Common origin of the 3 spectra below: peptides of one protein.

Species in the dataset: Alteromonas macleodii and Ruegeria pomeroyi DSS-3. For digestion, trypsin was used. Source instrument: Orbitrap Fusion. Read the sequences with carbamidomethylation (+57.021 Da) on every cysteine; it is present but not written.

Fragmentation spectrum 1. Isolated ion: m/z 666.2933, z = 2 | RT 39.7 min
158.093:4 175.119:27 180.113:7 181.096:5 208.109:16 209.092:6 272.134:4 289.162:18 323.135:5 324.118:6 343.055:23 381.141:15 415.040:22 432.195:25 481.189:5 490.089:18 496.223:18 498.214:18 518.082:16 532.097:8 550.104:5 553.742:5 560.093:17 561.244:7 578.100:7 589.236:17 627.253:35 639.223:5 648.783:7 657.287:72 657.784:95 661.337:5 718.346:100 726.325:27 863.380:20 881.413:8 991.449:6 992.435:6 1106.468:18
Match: QPDGAHVEYCR
Chance of being right: 99%
Runners-up: none found
Ion assignments:
158.093 4 y1-NH3
175.119 27 y1
180.113 7 ?
181.096 5 ?
208.109 16 b2-H2O
209.092 6 b2-NH3
272.134 4 ?
289.162 18 ?
323.135 5 b3-H2O
324.118 6 b3-NH3
343.055 23 ?
381.141 15 b4-NH3
415.040 22 ?
432.195 25 y6²⁺
481.189 5 y3-NH3
490.089 18 ?
496.223 18 y8²⁺
498.214 18 y3
518.082 16 ?
532.097 8 ?
550.104 5 ?
553.742 5 y9²⁺
560.093 17 ?
561.244 7 ?
578.100 7 ?
589.236 17 b6-NH3
627.253 35 y4
639.223 5 ?
648.783 7 ?
657.287 72 precursor-H2O²⁺
657.784 95 precursor-NH3²⁺
661.337 5 ?
718.346 100 ?
726.325 27 y5
863.380 20 y6
881.413 8 ?
991.449 6 y8
992.435 6 ?
1106.468 18 y9

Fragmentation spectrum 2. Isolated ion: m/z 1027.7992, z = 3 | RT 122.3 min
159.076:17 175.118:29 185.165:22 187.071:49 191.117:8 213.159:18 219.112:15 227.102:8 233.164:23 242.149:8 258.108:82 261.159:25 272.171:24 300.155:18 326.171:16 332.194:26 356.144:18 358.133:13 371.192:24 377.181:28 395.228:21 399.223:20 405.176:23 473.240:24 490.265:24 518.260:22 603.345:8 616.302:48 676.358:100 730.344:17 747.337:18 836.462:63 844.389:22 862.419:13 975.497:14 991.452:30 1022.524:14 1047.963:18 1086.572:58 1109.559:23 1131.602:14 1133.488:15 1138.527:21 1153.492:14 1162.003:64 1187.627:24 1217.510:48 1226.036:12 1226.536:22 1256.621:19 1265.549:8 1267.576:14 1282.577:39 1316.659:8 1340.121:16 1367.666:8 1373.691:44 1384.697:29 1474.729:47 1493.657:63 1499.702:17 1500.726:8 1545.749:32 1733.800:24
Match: GEAFLLQGGDCAESFDQFSADGIRDTFK
Chance of being right: 99%
Runners-up: none found
Ion assignments:
159.076 17 a2
175.118 29 ?
185.165 22 ?
187.071 49 b2
191.117 8 ?
213.159 18 ?
219.112 15 ?
227.102 8 ?
233.164 23 ?
242.149 8 ?
258.108 82 b3
261.159 25 ?
272.171 24 ?
300.155 18 ?
326.171 16 ?
332.194 26 int(AFL)
356.144 18 ?
358.133 13 int(QGGD)
371.192 24 ?
377.181 28 a4
395.228 21 y3
399.223 20 ?
405.176 23 b4
473.240 24 ?
490.265 24 a5
518.260 22 b5
603.345 8 ?
616.302 48 ?
676.358 100 ?
730.344 17 ?
747.337 18 ?
836.462 63 y7
844.389 22 ?
862.419 13 ?
975.497 14 ?
991.452 30 ?
1022.524 14 y9
1047.963 18 ?
1086.572 58 ?
1109.559 23 y10
1131.602 14 ?
1133.488 15 y20²⁺
1138.527 21 ?
1153.492 14 y21-NH3²⁺
1162.003 64 y21²⁺
1187.627 24 ?
1217.510 48 y22-NH3²⁺
1226.036 12 y22²⁺
1226.536 22 y22²⁺ iso1
1256.621 19 y11
1265.549 8 ?
1267.576 14 ?
1282.577 39 y23²⁺
1316.659 8 ?
1340.121 16 ?
1367.666 8 y12-NH3
1373.691 44 ?
1384.697 29 y12
1474.729 47 ?
1493.657 63 ?
1499.702 17 y13
1500.726 8 ?
1545.749 32 ?
1733.800 24 y15

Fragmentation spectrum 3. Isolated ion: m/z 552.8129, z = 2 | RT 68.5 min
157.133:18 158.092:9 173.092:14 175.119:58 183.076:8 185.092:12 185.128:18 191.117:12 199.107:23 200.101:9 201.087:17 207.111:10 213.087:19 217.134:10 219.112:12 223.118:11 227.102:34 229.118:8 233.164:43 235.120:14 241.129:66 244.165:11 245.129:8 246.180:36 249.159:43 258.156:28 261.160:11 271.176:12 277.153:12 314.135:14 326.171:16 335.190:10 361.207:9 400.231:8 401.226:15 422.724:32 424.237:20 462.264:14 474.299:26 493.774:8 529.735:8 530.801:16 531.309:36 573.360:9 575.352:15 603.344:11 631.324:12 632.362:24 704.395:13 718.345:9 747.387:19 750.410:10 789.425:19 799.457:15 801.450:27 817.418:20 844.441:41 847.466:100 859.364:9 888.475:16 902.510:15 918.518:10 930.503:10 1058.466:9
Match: TRPFESVLR
Chance of being right: 99%
Runners-up: none found
Ion assignments:
157.133 18 ?
158.092 9 y1-NH3
173.092 14 ?
175.119 58 y1
183.076 8 ?
185.092 12 ?
185.128 18 ?
191.117 12 ?
199.107 23 ?
200.101 9 ?
201.087 17 ?
207.111 10 ?
213.087 19 ?
217.134 10 ?
219.112 12 ?
223.118 11 ?
227.102 34 ?
229.118 8 ?
233.164 43 ?
235.120 14 ?
241.129 66 b2-NH3
244.165 11 ?
245.129 8 ?
246.180 36 ?
249.159 43 ?
258.156 28 b2
261.160 11 ?
271.176 12 y2-NH3
277.153 12 ?
314.135 14 ?
326.171 16 ?
335.190 10 ?
361.207 9 ?
400.231 8 ?
401.226 15 int(RPF)
422.724 32 ?
424.237 20 y7²⁺
462.264 14 ?
474.299 26 y4
493.774 8 y8-NH3²⁺
529.735 8 ?
530.801 16 ?
531.309 36 ?
573.360 9 ?
575.352 15 ?
603.344 11 y5
631.324 12 b5
632.362 24 ?
704.395 13 ?
718.345 9 b6
747.387 19 ?
750.410 10 y6
789.425 19 a7
799.457 15 ?
801.450 27 ?
817.418 20 b7
844.441 41 ?
847.466 100 y7
859.364 9 ?
888.475 16 ?
902.510 15 a8
918.518 10 ?
930.503 10 b8
1058.466 9 ?

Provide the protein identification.
Phospho-2-dehydro-3-deoxyheptonate aldolase (SPO1942, Q5LS28, Ruegeria pomeroyi).

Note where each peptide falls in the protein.
GEAFLLQGGDCAESFDQFSADGIRDTFK (67-94), QPDGAHVEYCR (279-289), TRPFESVLR (373-381).

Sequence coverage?
The peptides cover 48 of the 465 residues, i.e. 10%.